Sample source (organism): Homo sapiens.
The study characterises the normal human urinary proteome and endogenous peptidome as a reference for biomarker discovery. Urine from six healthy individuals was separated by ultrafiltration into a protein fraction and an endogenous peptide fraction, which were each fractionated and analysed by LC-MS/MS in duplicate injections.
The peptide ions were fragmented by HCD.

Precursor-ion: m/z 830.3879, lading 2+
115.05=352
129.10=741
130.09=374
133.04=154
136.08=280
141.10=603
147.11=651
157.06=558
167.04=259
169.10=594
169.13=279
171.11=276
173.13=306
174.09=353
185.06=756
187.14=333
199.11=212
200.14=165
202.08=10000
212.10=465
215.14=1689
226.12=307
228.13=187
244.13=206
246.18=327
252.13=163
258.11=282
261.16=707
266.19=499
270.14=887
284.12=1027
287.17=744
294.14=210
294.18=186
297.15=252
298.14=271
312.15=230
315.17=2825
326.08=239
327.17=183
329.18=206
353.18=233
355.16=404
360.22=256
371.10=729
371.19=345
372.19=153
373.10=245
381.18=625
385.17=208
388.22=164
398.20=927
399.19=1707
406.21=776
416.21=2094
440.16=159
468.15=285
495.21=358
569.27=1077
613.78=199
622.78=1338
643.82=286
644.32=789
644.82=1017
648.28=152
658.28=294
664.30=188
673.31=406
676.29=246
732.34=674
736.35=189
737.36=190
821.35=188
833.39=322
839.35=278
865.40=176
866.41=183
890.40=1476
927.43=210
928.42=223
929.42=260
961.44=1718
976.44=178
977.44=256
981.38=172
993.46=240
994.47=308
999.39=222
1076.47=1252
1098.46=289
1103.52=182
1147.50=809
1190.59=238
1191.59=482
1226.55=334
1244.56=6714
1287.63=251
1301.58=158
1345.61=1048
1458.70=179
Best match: SNITPADAGTYYC(cam)VK
Match probability: 99%
Modified residues: carbamidomethylation on C13 | Error: +0.1 ppm | Bond coverage: 13 of 14 | Protein: Signal-regulatory protein beta-1 (SIRPB1, O00241) | Residues: 108-122 | Organism: Homo sapiens | Observed mass: 1658.761 Da | Order not shown by the fragments: S1-N2
Peaks accounted for: 147.11 -> y1+ +K | 246.18 -> y2+ +V | 406.21 -> y3+ +C(cam) | 569.27 -> y4+ +Y | 732.34 -> y5+ +Y | 833.39 -> y6+ +T | 890.40 -> y7+ +G | 961.44 -> y8+ +A | 1076.47 -> y9+ +D | 1147.50 -> y10+ +A | 1244.56 -> y11+ +P | 622.78 -> y11++ | 1345.61 -> y12+ +T | 673.31 -> y12++ | 1458.70 -> y13+ +I | 202.08 -> b2+ +SN | 315.17 -> b3+ +I | 416.21 -> b4+ +T | 129.10 -> y1-H2O+ | 130.09 -> y1-NH3+ | 1226.55 -> y11-H2O+ | 613.78 -> y11-H2O++ | 664.30 -> y12-H2O++ | 185.06 -> b2-NH3+ | 297.15 -> b3-H2O+ | 298.14 -> b3-NH3+ | 398.20 -> b4-H2O+ | 399.19 -> b4-NH3+ | 174.09 -> a2+ | 287.17 -> a3+ | 388.22 -> a4+ | 141.10 -> internal-PA-CO | 169.10 -> internal-PA | 171.11 -> internal-TP-CO | 187.14 -> internal-IT-CO | 199.11 -> internal-TP | 200.14 -> internal-NI-CO | 215.14 -> internal-IT | 228.13 -> internal-NI | 252.13 -> internal-TPA-H2O | 258.11 -> internal-ADA | 270.14 -> internal-TPA | 284.12 -> internal-PAD | 329.18 -> internal-NIT | 355.16 -> internal-PADA | 385.17 -> internal-TPAD | 133.04 -> Imm-C(cam) | 136.08 -> Imm-Y